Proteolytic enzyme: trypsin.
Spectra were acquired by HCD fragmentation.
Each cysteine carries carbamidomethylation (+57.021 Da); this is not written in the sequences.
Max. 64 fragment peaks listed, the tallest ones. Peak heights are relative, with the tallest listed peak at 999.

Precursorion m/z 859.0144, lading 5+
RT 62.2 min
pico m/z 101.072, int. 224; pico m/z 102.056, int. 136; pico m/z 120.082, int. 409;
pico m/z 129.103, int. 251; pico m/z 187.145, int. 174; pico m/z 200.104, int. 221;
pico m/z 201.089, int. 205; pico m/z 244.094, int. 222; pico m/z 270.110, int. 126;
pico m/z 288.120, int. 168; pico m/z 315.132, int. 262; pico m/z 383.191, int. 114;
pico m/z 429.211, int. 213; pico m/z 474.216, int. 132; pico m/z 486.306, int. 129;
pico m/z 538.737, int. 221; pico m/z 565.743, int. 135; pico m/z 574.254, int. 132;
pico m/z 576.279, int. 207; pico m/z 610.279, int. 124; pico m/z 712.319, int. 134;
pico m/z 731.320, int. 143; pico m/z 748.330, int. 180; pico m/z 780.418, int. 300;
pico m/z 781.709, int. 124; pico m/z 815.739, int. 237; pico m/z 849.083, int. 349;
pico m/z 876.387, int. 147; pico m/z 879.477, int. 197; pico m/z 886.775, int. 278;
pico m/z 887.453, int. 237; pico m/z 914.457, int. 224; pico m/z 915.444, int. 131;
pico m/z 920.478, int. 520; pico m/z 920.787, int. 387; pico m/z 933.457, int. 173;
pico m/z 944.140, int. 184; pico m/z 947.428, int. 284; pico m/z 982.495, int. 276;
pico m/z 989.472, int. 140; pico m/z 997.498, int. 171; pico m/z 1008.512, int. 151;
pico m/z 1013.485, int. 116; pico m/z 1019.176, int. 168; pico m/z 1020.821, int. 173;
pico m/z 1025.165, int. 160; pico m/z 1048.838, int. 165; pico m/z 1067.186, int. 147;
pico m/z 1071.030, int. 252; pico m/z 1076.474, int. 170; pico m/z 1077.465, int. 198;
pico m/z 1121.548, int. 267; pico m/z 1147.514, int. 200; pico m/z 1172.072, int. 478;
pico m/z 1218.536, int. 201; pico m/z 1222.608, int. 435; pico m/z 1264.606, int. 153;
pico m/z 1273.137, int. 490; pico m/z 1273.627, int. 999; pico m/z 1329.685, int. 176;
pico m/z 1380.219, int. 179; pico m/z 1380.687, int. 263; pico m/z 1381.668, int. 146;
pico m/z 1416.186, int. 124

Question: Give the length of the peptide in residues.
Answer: Number of residues: 38.

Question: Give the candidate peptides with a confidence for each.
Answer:
* GNKEFGDQAEAAQDATLTTTTFQNEDEKNKEVYMTPLR - 0.99

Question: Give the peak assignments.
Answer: immonium Q = 101.072, immonium E = 102.056, immonium F = 120.082, internal QA = 200.104, internal AE = 201.089, internal DQ = 244.094, internal DAT-H2O = 270.110, internal DAT = 288.120, internal DQA = 315.132, b_4 = 429.211, b_9 2+ = 474.216, y_4 = 486.306, b_10 2+ = 538.737, b_11-NH3 2+ = 565.743, b_11 2+ = 574.254, b_5 = 576.279, b_14 2+ = 731.320, b_7 = 748.330, y_6 = 780.418, y_19 3+ = 781.709, y_21 3+ = 849.083, b_8 = 876.387, y_7 = 879.477, y_22 3+ = 886.775, y_15 2+ = 933.457, y_24 3+ = 944.140, b_9 = 947.428, y_25 3+ = 982.495, y_16 2+ = 997.498, y_8 = 1008.512, y_26 3+ = 1025.165, y_27 3+ = 1048.838, y_17 2+ = 1071.030, b_10 = 1076.474, y_18 2+ = 1121.548, b_11 = 1147.514, y_19 2+ = 1172.072, b_12 = 1218.536, y_20 2+ = 1222.608, y_21-NH3 2+ = 1264.606, y_21 2+ = 1273.137, y_21 2+ 13C = 1273.627

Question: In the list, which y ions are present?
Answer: y4, y6, y7, y8, y15, y16, y17, y18, y19, y20, y21, y22, y24, y25, y26 and y27.

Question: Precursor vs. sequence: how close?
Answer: The calculated m/z is 859.0077, so the error is +7.8 ppm.

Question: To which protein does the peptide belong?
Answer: Condensin complex subunit 3 (NCAPG, Q9BPX3), residues 897 to 934.